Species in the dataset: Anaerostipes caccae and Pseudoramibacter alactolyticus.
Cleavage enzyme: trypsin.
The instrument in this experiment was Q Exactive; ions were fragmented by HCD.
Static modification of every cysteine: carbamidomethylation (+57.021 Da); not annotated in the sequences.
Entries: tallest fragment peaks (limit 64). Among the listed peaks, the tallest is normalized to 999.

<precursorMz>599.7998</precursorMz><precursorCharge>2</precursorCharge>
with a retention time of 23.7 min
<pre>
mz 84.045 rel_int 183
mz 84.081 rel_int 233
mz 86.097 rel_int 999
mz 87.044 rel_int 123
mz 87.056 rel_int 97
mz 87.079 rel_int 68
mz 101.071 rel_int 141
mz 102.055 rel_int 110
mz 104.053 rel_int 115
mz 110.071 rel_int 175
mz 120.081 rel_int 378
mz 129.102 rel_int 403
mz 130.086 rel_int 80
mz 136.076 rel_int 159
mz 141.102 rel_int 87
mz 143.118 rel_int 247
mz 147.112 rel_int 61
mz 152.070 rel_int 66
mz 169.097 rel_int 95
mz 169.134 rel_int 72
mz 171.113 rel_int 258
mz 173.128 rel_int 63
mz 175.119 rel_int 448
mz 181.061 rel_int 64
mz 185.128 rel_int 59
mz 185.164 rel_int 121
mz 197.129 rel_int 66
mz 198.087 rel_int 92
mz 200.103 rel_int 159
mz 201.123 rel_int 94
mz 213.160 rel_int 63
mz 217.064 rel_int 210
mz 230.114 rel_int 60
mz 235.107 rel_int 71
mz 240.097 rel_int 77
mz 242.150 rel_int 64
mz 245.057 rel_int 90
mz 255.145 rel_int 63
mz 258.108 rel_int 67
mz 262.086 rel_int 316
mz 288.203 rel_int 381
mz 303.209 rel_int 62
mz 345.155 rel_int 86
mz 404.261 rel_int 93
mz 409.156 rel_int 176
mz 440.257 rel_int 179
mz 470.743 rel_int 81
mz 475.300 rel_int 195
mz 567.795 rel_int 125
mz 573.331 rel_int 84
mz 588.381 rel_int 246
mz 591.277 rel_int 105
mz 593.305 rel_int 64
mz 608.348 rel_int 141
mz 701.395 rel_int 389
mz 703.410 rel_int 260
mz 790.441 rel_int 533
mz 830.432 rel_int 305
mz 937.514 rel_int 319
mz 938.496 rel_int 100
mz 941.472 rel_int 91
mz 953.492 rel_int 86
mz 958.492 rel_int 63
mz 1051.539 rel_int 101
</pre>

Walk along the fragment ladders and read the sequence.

Precursor neutral mass is 1197.585 Da (m/z 599.7998, charge state 2+).

Take water plus a proton (19.018) as the start and read the y series from the C-terminus:
y1 175.119: +156.101 = R
y2 303.209: +128.090 = K
y3 404.261: +101.052 = T
y4 475.300: +71.039 = A
y5 588.381: +113.081 = L/I
y6 703.410: +115.029 = D
y7 790.441: +87.031 = S
y8 937.514: +147.073 = F
Taking the last y ion from MH+ leaves 261.08 = a gap consistent with C(+57.02) + T, or M(+15.99) + N

b ladder, starting at 1.007 for a proton, read from the N-terminus:
b2 262.086: +261.079 = a gap consistent with C(+57.02) + T, or M(+15.99) + N
b3 409.156: +147.070 = F

Together the steps give (261.079 Da)FSDLATKR, with each open stretch written as its mass. Any L could be I.

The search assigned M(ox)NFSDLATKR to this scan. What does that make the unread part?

261.079 = M(ox)N (calculated 261.078)
Its calculated mass is 1197.581 Da, and the precursor gives 1197.585.

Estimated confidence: 99%
Fragment matches: y1 = 175.119, y2 = 303.209, y3 = 404.261, y4 = 475.300, y5 = 588.381, y6 = 703.410, y7 = 790.441, y8 = 937.514, b2 = 262.086, b3 = 409.156, b2-CH4SO = 198.087, b2-NH3 = 245.057, b3-CH4SO = 345.155, precursor-CH4SO++ = 567.795, precursor-NH3++ = 591.277, internal LA = 185.128, internal FS = 235.107, imm. K-NH3 = 84.081, imm. L/I = 86.097, imm. N = 87.056, imm. M = 104.053, imm. F = 120.081